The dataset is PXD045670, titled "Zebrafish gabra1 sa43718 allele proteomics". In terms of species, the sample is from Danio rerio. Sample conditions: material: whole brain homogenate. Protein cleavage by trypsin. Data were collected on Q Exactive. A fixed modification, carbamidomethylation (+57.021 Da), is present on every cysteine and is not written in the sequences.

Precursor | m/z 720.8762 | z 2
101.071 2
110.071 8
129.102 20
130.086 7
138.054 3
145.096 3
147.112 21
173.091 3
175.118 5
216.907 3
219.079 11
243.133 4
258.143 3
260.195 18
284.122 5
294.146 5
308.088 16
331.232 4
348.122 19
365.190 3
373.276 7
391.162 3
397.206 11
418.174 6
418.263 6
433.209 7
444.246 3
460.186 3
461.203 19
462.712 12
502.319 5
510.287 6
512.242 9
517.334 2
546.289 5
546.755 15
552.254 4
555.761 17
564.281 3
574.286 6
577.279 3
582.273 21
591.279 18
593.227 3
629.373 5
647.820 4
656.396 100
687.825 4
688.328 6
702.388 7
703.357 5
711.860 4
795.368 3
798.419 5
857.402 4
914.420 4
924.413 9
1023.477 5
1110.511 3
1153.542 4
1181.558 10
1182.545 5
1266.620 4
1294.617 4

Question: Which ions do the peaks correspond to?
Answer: y1 (147.112); y2 (260.195); y3 (331.232); y4 (418.263); y5 (517.334); b2 (173.091); b7 (795.368); b8 (924.413); b8++ (462.712); b9 (1023.477); b9++ (512.242); b10 (1110.511); b10++ (555.761); b11 (1181.558); b11++ (591.279); b12 (1294.617); b12++ (647.820); y1-H2O (129.102); y1-NH3 (130.086); b10-H2O++ (546.755); b11-H2O++ (582.273); a2 (145.096); precursor-H2O++ (711.860); internal VSA (258.143); internal EREH (552.254); immonium H (110.071)

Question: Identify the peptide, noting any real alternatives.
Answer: TAAEREHEVSALK, probability 0.99

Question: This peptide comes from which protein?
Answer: Sarcolemma associated protein b isoform X1 (slmapb, A0A8M2B8Z6), residues 129 to 141.

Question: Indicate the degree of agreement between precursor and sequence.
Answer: The theoretical value, m/z 720.8757, yields a relative error of +0.7 ppm.

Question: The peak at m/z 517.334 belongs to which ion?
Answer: m/z 517.334 represents y5, namely the last 5 residues (VSALK), charge 1+.